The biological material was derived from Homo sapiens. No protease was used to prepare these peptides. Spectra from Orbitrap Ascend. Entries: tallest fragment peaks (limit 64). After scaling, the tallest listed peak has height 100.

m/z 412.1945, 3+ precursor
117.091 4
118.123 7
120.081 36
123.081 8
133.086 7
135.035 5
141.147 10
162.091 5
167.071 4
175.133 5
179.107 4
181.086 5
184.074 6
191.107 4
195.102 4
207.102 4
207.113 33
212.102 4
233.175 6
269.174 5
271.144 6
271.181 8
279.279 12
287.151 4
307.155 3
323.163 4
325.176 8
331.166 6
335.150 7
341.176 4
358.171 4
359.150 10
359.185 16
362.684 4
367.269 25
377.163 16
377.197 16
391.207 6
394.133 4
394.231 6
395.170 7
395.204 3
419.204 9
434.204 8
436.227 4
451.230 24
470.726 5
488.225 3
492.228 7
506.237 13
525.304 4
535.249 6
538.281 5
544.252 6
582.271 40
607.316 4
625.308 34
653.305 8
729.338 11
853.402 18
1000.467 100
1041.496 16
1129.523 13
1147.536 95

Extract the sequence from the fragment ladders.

In neutral form, the 3+ precursor at m/z 412.1945 has a mass of 1233.562 Da.

In the y series, reading runs from the C-terminus and begins at water plus a proton (19.018):
y ion 451.230: +432.212 = a gap, not read here
y ion 582.271: +131.041 = M
y ion 729.338: +147.067 = F
y ion 1000.467: +271.129 = a gap (could be D + R, in either order)
y ion 1147.536: +147.069 = F
Beyond the last y ion, up to the whole peptide (MH+): 87.03 = S

With a proton (1.007) as the starting point, the b ladder from the N-terminus reads:
b ion 391.207: +390.200 = a gap, not read here
b ion 506.237: +115.030 = D
b ion 653.305: +147.068 = F

From b 391.207, y 1000.467 and the neutral mass: 156.10 = R

So far the sequence reads SFRDFM[432.212 Da], with masses in place of the unread parts.

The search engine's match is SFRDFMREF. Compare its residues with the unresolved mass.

The gap of 432.212 is REF, calculated 432.212.
Peptide mass: 1233.560 Da (calculated).

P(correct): 0.99
Annotated peaks:
120.081 → imm(F)
207.113 → a2
391.207 → b3
419.204 → int FRD
434.204 → y3-NH3
451.230 → y3
470.726 → b7²⁺
488.225 → b4-H2O
492.228 → y7-NH3²⁺
506.237 → b4
535.249 → b8²⁺
582.271 → y4
625.308 → a5
653.305 → b5
729.338 → y5
1000.467 → y7
1129.523 → y8-H2O
1147.536 → y8